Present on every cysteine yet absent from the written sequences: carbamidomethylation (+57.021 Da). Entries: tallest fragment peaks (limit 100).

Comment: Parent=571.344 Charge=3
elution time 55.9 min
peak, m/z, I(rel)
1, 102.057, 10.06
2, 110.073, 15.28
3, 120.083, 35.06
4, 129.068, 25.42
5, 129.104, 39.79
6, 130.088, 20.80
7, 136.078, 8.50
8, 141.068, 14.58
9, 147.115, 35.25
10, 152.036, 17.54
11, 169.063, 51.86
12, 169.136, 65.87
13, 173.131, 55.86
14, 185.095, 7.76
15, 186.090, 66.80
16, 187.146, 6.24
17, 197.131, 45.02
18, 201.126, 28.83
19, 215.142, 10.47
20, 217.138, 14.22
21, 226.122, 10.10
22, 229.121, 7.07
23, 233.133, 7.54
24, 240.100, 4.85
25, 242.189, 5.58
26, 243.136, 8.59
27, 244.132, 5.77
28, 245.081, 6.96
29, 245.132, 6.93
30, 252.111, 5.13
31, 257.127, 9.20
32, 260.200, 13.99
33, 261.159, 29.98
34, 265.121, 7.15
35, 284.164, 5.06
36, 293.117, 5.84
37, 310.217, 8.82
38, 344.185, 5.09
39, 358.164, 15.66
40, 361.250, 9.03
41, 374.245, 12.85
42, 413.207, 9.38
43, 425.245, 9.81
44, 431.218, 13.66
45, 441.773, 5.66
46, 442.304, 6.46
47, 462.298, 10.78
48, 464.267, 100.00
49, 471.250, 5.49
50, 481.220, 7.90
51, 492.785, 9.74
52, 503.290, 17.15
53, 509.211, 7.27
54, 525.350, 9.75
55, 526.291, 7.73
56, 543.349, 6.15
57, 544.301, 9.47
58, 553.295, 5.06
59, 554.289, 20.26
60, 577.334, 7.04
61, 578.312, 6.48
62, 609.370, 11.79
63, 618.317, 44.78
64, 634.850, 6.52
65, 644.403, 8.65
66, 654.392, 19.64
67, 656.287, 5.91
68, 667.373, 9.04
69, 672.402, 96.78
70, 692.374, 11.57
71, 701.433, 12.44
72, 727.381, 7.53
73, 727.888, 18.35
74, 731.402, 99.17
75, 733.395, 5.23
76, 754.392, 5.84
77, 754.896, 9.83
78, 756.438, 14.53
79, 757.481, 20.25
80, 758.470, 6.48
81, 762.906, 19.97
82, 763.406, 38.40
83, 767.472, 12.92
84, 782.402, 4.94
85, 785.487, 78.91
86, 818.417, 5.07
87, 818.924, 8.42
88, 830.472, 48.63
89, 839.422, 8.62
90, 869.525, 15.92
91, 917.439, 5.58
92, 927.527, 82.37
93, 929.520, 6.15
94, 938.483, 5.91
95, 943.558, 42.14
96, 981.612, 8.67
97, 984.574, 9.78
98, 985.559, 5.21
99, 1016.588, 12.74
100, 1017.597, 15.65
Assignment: KLSLTEIPVIDEINK (0.99)
Molecular formula: C77H134N18O25
Calculated mass: 1710.9768 Da
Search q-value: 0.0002
Protein match: Septation ring formation regulator EzrA (ezrA, A0AAW9JUH8)
Position in protein: 39-53
Protein's organism: Carnobacterium maltaromaticum
Measured neutral mass: 1711.010 Da
Peak identities: y1 +K (147.115), y2 +N (261.159), y3 +I (374.245), y4 +E (503.290), y5 +D (618.317), y6 +I (731.402), y7 +V (830.472), y8 +P (927.527), y8(2+) (464.267), b2 +KL (242.189), b4 +SL (442.304), b6 +TE (672.402), b7 +I (785.487), b8(2+) +P (441.773), b9 +V (981.612), y1-H2O (129.104), y1-NH3 (130.088), y2-NH3 (244.132), b5-H2O (525.350), b6-H2O (654.392), b7-H2O (767.472), a6 (644.403), int IPV (310.217), int LTE (344.185), int IDE (358.164), int PVID (425.245), int SLTE (431.218), int IDEI (471.250), int PVIDE (554.289), int PVIDEI (667.373), E immonium (102.057)
Probably co-isolated: GQAADNHFLFFTTLK (3+), giving b2 (186.090), b3 (257.127), y2 (260.200), y3 (361.250), y4 (462.298), y5 (609.370), y6 (756.438), y7 (869.525), y8 (1016.588)

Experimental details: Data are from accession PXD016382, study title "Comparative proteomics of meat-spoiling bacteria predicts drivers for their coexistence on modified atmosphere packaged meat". The sample: material: bacterial cells; medium: meat simulation medium; time: exponential growth phase. Protein digestion was performed with trypsin. Instrument: Q Exactive HF-X (fragmentation by HCD).